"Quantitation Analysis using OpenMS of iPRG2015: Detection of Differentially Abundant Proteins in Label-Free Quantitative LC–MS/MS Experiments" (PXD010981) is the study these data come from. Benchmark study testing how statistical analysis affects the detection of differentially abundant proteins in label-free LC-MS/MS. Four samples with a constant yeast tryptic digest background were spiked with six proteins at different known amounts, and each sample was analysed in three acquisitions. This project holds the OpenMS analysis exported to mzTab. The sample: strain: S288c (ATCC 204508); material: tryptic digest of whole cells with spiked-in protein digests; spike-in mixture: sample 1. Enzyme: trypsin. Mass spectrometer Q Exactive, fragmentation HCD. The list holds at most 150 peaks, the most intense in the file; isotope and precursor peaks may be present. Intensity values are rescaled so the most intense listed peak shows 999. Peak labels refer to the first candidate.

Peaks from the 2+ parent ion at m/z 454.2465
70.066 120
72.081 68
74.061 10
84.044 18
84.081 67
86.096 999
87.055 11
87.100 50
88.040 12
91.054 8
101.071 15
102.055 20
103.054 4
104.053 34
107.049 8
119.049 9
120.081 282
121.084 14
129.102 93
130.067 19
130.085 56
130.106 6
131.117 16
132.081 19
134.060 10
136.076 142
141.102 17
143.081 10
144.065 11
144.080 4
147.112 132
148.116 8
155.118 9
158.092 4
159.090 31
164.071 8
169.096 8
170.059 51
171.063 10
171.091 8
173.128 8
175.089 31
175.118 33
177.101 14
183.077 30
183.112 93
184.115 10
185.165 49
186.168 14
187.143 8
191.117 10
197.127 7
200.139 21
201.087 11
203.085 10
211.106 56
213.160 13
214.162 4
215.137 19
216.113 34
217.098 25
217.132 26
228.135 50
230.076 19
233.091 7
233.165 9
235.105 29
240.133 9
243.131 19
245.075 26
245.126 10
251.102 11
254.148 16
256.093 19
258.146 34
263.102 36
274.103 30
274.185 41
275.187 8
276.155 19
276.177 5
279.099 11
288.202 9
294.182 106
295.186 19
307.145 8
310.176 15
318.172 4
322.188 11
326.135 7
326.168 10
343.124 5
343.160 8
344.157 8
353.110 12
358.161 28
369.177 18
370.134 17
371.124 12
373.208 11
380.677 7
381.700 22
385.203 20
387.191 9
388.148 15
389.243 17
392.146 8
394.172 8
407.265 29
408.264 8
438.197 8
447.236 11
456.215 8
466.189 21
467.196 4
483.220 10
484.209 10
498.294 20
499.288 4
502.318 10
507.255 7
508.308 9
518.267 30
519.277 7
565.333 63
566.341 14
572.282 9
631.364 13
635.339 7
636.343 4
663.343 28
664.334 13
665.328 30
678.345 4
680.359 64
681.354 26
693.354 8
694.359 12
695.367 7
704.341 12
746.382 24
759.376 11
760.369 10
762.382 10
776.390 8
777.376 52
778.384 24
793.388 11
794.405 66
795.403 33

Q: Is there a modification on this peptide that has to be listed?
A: None to report.

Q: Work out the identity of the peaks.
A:
m/z 147.11: y1+ +K
m/z 294.18: y2+ +F
m/z 407.27: y3+ +L
m/z 508.31: y4+ +T
m/z 565.33: y5+ +G
m/z 680.36: y6+ +D
m/z 794.41: y7+ +N
m/z 228.14: b2+ +LN
m/z 343.16: b3+ +D
m/z 129.10: y1-H2O+
m/z 130.09: y1-NH3+
m/z 776.39: y7-H2O+
m/z 777.38: y7-NH3+
m/z 211.11: b2-NH3+
m/z 326.14: b3-NH3+
m/z 483.22: b5-H2O+
m/z 200.14: a2+
m/z 187.14: internal TL-CO
m/z 197.13: internal TL-H2O
m/z 215.14: internal TL
m/z 230.08: internal ND
m/z 256.09: internal DGT-H2O
m/z 274.10: internal DGT
m/z 388.15: internal NDGT
m/z 74.06: T immonium
m/z 84.08: K-NH3 immonium
m/z 86.10: L/I immonium
m/z 87.06: N immonium
m/z 88.04: D immonium
m/z 120.08: F immonium
m/z 87.10: L/I immonium isotope
m/z 121.08: F immonium isotope
m/z 130.11: y1-H2O+ isotope
m/z 148.12: y1+ isotope
m/z 295.19: y2+ isotope
m/z 408.26: y3+ isotope
m/z 566.34: y5+ isotope
m/z 778.38: y7-NH3+ isotope
m/z 795.40: y7+ isotope

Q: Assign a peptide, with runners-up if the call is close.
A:
1. LNDGTLFK | 0.99

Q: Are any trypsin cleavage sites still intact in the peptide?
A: Missed sites: 0.

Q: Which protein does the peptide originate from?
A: Ubiquitin-activating enzyme E1 1 (UBA1, P22515), residues 222 to 229.